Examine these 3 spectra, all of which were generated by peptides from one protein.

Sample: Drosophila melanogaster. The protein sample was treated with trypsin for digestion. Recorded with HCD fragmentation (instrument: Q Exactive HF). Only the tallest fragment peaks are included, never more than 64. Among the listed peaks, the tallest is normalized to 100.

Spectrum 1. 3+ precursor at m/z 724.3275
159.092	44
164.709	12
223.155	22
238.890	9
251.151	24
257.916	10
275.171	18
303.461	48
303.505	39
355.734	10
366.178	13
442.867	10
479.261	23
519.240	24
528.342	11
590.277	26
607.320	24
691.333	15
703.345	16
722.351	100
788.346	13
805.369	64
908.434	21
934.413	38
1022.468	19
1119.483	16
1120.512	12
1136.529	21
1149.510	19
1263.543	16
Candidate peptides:
1. HLDLQDWNNTENTADEQK: 0.99
What each peak is:
  159.092 W immonium
  223.155 a2
  251.151 b2
  275.171 y2
  366.178 b3
  479.261 b4
  519.240 y4
  590.277 y5
  607.320 b5
  691.333 y6
  722.351 b6
  788.346 y7-17
  805.369 y7
  908.434 b7
  934.413 y8
  1022.468 b8
  1119.483 b9-17
  1136.529 b9
  1149.510 y10
  1263.543 y11

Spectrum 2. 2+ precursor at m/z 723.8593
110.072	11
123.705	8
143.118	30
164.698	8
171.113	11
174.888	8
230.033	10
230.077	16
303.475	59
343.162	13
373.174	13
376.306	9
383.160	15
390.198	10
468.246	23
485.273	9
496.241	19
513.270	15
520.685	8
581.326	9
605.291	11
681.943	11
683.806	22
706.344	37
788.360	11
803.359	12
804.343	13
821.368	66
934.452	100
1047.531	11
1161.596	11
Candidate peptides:
1. GLDNLLDTSQQDK: 0.99
What each peak is:
  143.118 a2
  171.113 b2
  230.077 internal DN
  343.162 internal LDN
  373.174 y3-17
  383.160 b4-17
  390.198 y3
  485.273 a5
  496.241 b5-17
  513.270 b5
  605.291 y5
  706.344 y6
  803.359 y7-18
  804.343 y7-17
  821.368 y7
  934.452 y8
  1047.531 y9

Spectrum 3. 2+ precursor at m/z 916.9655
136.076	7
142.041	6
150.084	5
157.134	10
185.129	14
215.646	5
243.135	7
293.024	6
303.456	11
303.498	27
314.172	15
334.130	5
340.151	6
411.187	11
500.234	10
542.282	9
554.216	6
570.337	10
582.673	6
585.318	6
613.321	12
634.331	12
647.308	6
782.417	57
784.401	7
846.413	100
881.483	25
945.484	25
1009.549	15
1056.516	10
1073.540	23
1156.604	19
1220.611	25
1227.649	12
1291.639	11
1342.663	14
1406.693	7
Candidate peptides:
1. AIELDAFQVPDAQM(+15.99)LR: 0.99
What each peak is:
  157.134 a2
  185.129 b2
  243.135 internal IE
  314.172 b3
  542.282 b5
  570.337 y5-64
  613.321 b6
  634.331 y5
  782.417 y7-64
  846.413 y7
  881.483 y8-64
  945.484 y8
  1009.549 y9-64
  1056.516 y9-17
  1073.540 y9
  1220.611 y10
  1227.649 y11-64
  1291.639 y11

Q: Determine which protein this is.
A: ATP-dependent DNA helicase 2 subunit 1 (Irbp, Q23976).

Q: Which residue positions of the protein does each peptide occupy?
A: AIELDAFQVPDAQMLR (225-240), HLDLQDWNNTENTADEQK (460-477), GLDNLLDTSQQDK (522-534).

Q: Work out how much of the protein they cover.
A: Residue count: 47 covered of 631 total (7%).